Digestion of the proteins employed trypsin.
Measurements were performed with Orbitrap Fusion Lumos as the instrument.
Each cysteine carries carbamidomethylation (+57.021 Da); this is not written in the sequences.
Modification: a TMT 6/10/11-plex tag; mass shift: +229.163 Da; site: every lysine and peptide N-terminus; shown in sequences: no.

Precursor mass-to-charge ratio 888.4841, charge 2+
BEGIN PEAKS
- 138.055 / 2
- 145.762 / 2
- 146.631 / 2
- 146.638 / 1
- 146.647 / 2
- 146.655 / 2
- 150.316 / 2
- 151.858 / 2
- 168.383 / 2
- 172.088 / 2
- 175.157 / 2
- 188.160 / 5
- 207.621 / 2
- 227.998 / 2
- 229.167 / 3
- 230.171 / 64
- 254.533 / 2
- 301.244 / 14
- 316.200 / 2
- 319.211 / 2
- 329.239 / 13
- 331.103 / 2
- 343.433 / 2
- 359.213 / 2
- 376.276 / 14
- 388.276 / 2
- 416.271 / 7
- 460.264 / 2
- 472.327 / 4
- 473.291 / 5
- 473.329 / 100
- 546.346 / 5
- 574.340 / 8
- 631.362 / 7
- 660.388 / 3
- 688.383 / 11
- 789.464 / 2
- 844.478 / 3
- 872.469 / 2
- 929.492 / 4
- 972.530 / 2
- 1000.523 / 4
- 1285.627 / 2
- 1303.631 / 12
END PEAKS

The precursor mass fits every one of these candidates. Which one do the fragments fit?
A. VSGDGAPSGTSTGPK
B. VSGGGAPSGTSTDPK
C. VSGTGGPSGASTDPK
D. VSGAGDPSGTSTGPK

The answer is VSGTGGPSGASTDPK, option C.

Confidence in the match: 0.99
Annotation: 230.17 (cleaved tag), 301.24 (a1+), 329.24 (b1+), 376.28 (y1+), 388.28 (a2+), 416.27 (b2+), 473.29 (b3+), 473.33 (y2+), 546.35 (a4+), 574.34 (b4+), 631.36 (b5+), 660.39 (a6+), 688.38 (b6+), 844.48 (a8+), 872.47 (b8+), 929.49 (b9+), 972.53 (a10+), 1000.52 (b10+), 1285.63 (b13-H2O+), 1303.63 (b13+)